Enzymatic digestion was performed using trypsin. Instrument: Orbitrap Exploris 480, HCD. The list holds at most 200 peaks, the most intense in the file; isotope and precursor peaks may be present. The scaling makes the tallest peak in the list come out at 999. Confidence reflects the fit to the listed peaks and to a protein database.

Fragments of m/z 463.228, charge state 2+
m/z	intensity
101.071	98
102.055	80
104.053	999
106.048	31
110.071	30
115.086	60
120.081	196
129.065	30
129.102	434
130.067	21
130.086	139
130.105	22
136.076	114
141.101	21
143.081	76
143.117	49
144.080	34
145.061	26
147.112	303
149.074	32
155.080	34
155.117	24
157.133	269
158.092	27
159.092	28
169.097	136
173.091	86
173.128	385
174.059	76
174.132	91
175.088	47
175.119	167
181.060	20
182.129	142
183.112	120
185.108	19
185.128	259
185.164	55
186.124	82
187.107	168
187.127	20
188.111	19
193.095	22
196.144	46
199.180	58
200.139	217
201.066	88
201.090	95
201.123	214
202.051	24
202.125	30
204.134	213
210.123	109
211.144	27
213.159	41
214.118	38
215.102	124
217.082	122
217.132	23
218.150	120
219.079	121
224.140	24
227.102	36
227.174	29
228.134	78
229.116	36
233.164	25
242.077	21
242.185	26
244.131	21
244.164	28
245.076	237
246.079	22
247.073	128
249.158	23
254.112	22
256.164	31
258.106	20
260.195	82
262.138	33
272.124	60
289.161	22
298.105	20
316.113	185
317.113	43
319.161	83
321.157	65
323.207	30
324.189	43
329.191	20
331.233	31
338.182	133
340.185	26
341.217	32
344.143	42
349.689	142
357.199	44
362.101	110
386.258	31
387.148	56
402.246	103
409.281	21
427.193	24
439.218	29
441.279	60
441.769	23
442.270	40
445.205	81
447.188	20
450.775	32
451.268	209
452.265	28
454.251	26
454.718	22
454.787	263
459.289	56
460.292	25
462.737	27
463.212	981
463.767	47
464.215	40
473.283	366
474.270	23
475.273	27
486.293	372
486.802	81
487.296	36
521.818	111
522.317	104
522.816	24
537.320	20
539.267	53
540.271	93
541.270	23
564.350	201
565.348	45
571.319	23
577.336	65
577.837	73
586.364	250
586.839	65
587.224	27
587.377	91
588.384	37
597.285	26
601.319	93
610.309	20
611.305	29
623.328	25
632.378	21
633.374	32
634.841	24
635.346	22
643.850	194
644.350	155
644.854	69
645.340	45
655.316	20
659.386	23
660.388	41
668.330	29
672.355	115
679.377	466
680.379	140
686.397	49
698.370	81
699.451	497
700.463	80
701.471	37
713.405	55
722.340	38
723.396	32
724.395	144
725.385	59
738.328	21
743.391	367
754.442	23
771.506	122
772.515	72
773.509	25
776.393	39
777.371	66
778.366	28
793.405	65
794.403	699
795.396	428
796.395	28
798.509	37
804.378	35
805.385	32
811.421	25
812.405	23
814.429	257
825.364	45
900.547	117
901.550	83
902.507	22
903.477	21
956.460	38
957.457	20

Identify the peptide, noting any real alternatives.
MDDLIYR, probability 0.99

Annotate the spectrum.
175.12: y1, 338.18: y2, 451.27: y3, 564.35: y4, 679.38: y5, 794.40: y6, 247.07: b2, 362.10: b3, 158.09: y1-NH3, 321.16: y2-NH3, 776.39: y6-H2O, 777.37: y6-NH3, 219.08: a2, 104.05: Imm-M, 136.08: Imm-Y, 680.38: y5 13C
Apparently also in the isolation window: VDEAAEALKQIAK (3+), giving 147.11: y1, 215.10: b2, 218.15: y2, 331.23: y3, 344.14: b3, 459.29: y4, 771.51: y7, 900.55: y8